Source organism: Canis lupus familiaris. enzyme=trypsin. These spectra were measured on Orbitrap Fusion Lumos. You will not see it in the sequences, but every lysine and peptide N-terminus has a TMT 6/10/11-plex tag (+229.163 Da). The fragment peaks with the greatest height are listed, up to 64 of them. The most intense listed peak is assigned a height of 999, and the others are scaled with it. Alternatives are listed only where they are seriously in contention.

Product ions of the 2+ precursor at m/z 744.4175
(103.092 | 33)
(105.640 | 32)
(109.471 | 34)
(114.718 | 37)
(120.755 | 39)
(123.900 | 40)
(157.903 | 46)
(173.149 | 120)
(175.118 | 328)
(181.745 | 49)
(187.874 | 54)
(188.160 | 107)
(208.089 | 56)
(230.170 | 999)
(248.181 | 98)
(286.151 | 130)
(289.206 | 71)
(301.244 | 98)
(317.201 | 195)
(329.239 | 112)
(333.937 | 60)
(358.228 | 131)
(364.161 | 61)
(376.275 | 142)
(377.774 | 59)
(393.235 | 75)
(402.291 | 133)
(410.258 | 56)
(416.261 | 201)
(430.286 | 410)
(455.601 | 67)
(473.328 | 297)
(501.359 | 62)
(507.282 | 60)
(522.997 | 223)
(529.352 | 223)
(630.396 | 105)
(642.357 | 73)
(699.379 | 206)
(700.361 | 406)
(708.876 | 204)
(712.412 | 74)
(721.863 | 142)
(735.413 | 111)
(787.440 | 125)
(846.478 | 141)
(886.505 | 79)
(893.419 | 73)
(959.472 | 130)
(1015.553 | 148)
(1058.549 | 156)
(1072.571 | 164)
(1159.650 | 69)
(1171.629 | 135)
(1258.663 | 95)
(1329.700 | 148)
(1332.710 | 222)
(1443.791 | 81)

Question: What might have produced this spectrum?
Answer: SIVTDTPELQR (prob. 0.99)

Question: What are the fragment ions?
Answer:
y1 175.12
y3 416.26
y5 642.36
y8 959.47
y9 1058.55
y10 1171.63
b1 317.20
b2 430.29
b3 529.35
b4 630.40
b6 846.48
b8 1072.57
y2-17 286.15
a1 289.21
a2 402.29
a3 501.36
parent-18(2+) 735.41
tag ion 230.17

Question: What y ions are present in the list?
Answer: y1, y3, y5, y8, y9 and y10.

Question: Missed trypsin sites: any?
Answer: No missed sites.

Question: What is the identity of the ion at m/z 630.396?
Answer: m/z 630.396 is labelled b4, which refers to the first 4 residues (SIVT), charge 1+.

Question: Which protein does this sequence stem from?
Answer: Nebulette (NEBL, A0A8C0QGC1), residues 389 to 399.